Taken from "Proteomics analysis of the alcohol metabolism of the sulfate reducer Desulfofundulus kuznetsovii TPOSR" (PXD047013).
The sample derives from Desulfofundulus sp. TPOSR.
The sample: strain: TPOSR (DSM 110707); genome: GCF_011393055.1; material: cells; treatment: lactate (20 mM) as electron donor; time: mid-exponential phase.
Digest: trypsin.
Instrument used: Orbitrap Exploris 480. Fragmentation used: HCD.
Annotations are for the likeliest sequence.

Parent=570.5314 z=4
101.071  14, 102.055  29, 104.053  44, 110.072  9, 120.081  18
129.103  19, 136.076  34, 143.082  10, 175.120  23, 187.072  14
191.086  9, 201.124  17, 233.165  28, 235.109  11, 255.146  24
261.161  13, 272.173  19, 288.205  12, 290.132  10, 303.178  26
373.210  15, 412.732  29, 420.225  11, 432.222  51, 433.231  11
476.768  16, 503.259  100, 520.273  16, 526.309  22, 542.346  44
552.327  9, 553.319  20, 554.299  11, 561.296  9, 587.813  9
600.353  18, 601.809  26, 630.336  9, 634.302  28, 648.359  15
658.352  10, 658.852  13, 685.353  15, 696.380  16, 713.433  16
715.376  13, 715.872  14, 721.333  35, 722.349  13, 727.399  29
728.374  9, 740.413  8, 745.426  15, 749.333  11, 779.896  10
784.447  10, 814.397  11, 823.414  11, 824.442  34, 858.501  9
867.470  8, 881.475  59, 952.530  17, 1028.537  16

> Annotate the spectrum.
175.120 -> y1 +R; 303.178 -> y3 +GA; 432.222 -> y4 +E; 503.259 -> y5 +A; 634.302 -> y6 +M; 721.333 -> y7 +S; 520.273 -> b9²⁺; 601.809 -> b10²⁺ +Y; 658.352 -> b11²⁺ +L; 715.376 -> b13²⁺ +GG; 779.896 -> b14²⁺ +E; 823.414 -> b15²⁺ +S; 433.231 -> b7-H2O²⁺; 814.397 -> b15-H2O²⁺; 102.055 -> E immonium; 104.053 -> M immonium; 110.072 -> H immonium; 136.076 -> Y immonium; 658.852 -> b11²⁺ M+1; 715.872 -> b13²⁺ M+1

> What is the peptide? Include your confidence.
YPHKPIM(+15.99)GVYLGGESMAEGAR (99%)

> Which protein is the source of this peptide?
Acetyltransferase (SAMN02745219_01243, A0A1M6ELP2, Desulfofundulus thermosubterraneus), residues 374 to 394.

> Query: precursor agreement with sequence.
+4.0 ppm, based on a calculated m/z of 570.5291.

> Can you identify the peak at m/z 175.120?
Ion: y1. m/z: 175.120. Corresponds to the last residue (R), charge 1+.

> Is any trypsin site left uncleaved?
No, none.